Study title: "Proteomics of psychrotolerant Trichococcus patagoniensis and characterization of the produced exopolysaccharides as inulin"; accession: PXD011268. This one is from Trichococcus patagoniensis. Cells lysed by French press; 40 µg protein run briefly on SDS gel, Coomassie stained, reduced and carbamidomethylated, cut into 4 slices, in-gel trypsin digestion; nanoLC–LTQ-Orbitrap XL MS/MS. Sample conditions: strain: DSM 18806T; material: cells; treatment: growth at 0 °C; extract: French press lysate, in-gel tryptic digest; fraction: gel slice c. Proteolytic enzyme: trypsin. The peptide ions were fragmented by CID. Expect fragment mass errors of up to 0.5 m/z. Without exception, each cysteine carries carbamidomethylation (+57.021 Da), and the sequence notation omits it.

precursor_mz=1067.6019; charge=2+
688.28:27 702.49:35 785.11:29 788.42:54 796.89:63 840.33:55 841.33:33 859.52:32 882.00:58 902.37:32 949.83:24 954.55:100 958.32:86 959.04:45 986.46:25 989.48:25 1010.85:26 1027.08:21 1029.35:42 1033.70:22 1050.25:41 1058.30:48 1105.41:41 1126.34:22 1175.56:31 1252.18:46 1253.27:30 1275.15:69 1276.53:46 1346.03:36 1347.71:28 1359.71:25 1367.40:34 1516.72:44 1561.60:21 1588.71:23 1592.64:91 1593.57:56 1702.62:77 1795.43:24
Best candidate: LIIDSPKDFFVAGLADTLAK
Posterior probability: 99%
Modified residues: none; Intensity explained: 57%; Cleavages seen: 13 of 19; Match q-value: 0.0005; Protein: Putative oxidoreductase (C8U37_105106, A0A2T5IN10); Position in protein: 160-179; Precursor neutral mass: 2133.189 Da
Assignments: y8 at 788.42, y15²⁺ at 796.89, y16²⁺ at 840.33, y9 at 859.52, b17²⁺ at 902.37, b18-H2O²⁺ at 949.83, y18²⁺ at 954.55, y10 at 958.32, b18²⁺ at 959.04, y19²⁺ at 1010.85, b9 at 1029.35, precursor-H2O²⁺ at 1058.30, y11 at 1105.41, y13 at 1367.40, b14 at 1516.72, y15 at 1592.64, y15 13C at 1593.57, b16 at 1702.62